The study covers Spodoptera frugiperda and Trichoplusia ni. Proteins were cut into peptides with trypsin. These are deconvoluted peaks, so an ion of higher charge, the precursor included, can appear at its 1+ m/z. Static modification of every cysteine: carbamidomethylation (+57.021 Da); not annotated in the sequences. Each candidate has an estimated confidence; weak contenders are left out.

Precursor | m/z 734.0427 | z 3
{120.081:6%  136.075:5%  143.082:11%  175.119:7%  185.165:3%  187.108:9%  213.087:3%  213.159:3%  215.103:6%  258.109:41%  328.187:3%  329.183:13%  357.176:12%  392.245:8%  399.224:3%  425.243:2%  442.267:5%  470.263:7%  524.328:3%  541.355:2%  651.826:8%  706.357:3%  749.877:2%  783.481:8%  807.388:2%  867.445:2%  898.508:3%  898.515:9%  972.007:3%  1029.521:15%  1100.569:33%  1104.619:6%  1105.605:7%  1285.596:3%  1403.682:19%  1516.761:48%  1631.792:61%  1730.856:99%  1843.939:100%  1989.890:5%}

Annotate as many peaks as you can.
1843.939 → y16
1730.856 → y15
1631.792 → y14
1516.761 → y13
258.109 → b3
1100.569 → y9
1403.682 → y12
1029.521 → y18 2+
329.183 → a4
357.176 → b4
143.082 → b2
187.108 → int(DV-CO)
392.245 → y6 2+
783.481 → y6
470.263 → b5
175.119 → y1
215.103 → int(DV)
442.267 → a5
185.165 → int(VL-CO)
524.328 → y4-NH3
213.159 → int(VL)
328.187 → int(DVL)
972.007 → y17 2+
898.508 → y7
1285.596 → y11-NH3
399.224 → int(ADVL)
541.355 → y4
749.877 → y13-H2O 2+
807.388 → y14-H2O 2+

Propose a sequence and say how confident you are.
  AADVLVDLTSDSDDELPLRR, probability 0.99

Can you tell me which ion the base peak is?
m/z 1843.939 represents y16, namely the last 16 residues (LVDLTSDSDDELPLRR), charge 1+.

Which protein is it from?
E3 SUMO-protein ligase PIAS2 isoform X1 (LOC113505171, A0A7E5WS08, Trichoplusia ni), residues 478 to 497.